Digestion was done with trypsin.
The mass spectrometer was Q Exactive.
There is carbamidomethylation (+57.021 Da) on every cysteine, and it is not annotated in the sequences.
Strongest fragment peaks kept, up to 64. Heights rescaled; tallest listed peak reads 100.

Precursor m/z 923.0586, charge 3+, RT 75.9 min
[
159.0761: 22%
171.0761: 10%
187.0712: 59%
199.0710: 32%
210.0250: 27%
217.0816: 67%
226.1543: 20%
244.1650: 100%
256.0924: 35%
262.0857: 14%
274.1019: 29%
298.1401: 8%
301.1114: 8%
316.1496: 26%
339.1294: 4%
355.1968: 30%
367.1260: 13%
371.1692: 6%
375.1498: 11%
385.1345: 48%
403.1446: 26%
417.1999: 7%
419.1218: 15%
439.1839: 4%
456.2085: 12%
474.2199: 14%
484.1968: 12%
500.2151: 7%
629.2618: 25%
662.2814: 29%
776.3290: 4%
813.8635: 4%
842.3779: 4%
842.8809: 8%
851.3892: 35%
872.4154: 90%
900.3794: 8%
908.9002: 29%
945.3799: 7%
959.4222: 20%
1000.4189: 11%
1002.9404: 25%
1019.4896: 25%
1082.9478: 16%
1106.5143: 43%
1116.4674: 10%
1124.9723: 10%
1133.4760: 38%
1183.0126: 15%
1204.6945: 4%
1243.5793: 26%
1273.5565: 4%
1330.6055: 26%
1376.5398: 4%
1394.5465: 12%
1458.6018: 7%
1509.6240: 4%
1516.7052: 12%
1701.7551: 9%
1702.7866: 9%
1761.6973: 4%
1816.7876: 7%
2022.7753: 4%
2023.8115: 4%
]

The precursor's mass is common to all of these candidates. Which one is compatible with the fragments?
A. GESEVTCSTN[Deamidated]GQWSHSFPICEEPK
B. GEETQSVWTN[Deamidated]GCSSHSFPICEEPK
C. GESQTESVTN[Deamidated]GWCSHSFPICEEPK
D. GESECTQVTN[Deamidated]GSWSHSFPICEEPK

GESEVTCSTN[Deamidated]GQWSHSFPICEEPK, option A. Matched fragment ions of the b and y series: 19 for A, 9 for B, 10 for C and 13 for D.

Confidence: firm
Ions assigned: 244.17: y2 | 662.28: y5 | 872.42: y7 | 1019.49: y8 | 1106.51: y9 | 1243.58: y10 | 1330.61: y11 | 1516.71: y12 | 1701.76: y14 | 851.39: y14++ | 1816.79: y15 | 908.90: y15++ | 959.42: y16++ | 1002.94: y17++ | 1082.95: y18++ | 1183.01: y20++ | 187.07: b2 | 274.10: b3 | 403.14: b4 | 226.15: y2-H2O | 355.20: y3-H2O | 813.86: y13-H2O++ | 842.38: y14-H2O++ | 842.88: y14-NH3++ | 900.38: y15-NH3++ | 1124.97: y19-NH3++ | 256.09: b3-H2O | 385.13: b4-H2O | 484.20: b5-H2O | 159.08: a2 | 375.15: a4 | 199.07: int(ES-H2O) | 217.08: int(ES) | 262.09: int(TC) | 298.14: int(SEV-H2O) | 301.11: int(N[Deamidated]GQ) | 316.15: int(SEV) | 417.20: int(SEVT) | 419.12: int(CEE) | 500.22: int(PICE) | 629.26: int(PICEE)